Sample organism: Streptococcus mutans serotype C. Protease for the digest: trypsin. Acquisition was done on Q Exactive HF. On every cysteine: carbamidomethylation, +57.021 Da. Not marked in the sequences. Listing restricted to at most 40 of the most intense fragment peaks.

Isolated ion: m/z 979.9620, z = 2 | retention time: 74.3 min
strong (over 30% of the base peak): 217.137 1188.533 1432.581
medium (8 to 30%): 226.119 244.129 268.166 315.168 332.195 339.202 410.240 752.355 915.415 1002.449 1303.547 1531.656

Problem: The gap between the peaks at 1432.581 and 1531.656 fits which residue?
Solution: A difference of 99.075 is observed; it matches valine (V), residue mass 99.068.

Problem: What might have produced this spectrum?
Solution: LATAAVEDWSYYQENAK
Assignment confidence: 0.99
Alternative assignments: none in contention

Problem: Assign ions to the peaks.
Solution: 1432.58 -> y11, 1188.53 -> y9, 752.36 -> y6, 1303.55 -> y10, 1002.45 -> y8, 1531.66 -> y12, 339.20 -> b4-18, 410.24 -> b5-18, 268.17 -> b3-18, 226.12 -> internal ATA-18, 244.13 -> internal ATA, 315.17 -> y3-17, 332.20 -> y3, 915.42 -> y7

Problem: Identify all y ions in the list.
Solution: y3, y6, y7, y8, y9, y10, y11 and y12.